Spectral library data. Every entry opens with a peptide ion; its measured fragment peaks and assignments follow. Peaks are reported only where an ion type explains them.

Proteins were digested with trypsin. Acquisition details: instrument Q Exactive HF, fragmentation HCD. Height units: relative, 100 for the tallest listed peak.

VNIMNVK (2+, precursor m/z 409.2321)
[129.102,8] y1-18
[130.087,6] y1-17
[147.113,19] y1
[186.123,36] a2
[197.091,35] b2-17
[214.118,83] b2
[246.181,15] y2
[310.175,4] b3-17
[327.200,6] b3
[343.197,15] y3-17
[345.159,6] int. MNV
[359.175,26] int. NIM
[360.223,47] y3
[473.217,8] int. NIMN
[491.264,92] y4
[555.262,4] b5-17
[572.290,9] b5
[701.362,59] y6-17
[718.392,100] y6
Confidence: very high, 99%

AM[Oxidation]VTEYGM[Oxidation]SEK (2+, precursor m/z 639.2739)
[129.102,85] y1-18
[130.086,7] y1-17
[136.076,15] immonium Y
[147.113,7] y1
[155.081,20] b2-64
[219.080,100] b2
[318.147,23] b3
[363.187,8] y3
[567.246,17] y5
[607.274,7] p-64^2
[666.305,6] y6-64
[730.303,20] y6
[859.348,19] y7
[896.401,18] y8-64
[960.393,54] y8
[995.463,21] y9-64
[1059.470,43] y9
Confidence: very high, 99%